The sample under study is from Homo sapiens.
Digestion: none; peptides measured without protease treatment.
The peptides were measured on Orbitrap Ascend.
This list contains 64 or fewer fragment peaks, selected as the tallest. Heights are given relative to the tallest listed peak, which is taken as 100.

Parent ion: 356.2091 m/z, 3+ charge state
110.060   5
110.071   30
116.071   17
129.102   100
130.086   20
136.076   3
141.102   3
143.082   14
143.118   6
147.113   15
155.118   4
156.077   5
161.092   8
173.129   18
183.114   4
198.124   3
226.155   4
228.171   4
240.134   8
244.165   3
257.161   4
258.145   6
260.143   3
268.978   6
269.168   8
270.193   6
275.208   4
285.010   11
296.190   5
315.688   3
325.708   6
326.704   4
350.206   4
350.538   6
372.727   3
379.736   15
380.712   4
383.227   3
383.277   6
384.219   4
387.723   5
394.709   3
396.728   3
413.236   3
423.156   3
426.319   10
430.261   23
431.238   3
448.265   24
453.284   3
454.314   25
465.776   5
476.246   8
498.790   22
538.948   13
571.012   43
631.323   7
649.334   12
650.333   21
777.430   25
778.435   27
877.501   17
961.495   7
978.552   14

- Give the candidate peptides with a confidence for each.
  RIIAHSNQK
Estimated confidence: confident, 99%

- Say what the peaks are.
  - y1, 147.113
- y4, 476.246
- b2, 270.193
- b3, 383.277
- b4, 454.314
- b5 2+, 296.190
- b7 2+, 396.728
- y1-H2O, 129.102
- y1-NH3, 130.086
- y2-H2O, 257.161
- y2-NH3, 258.145
- b7-H2O 2+, 387.723
- a4, 426.319
- precursor-H2O 3+, 350.206
- immonium H, 110.071

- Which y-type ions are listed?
  y1 and y4.

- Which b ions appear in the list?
  b2, b3, b4, b5 and b7.

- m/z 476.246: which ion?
  The annotation at m/z 476.246 is y4, which stands for the last 4 residues (SNQK), charge 1+.

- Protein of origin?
  Chromodomain-helicase-DNA-binding protein 1 (CHD1, O14646), residues 393 to 401.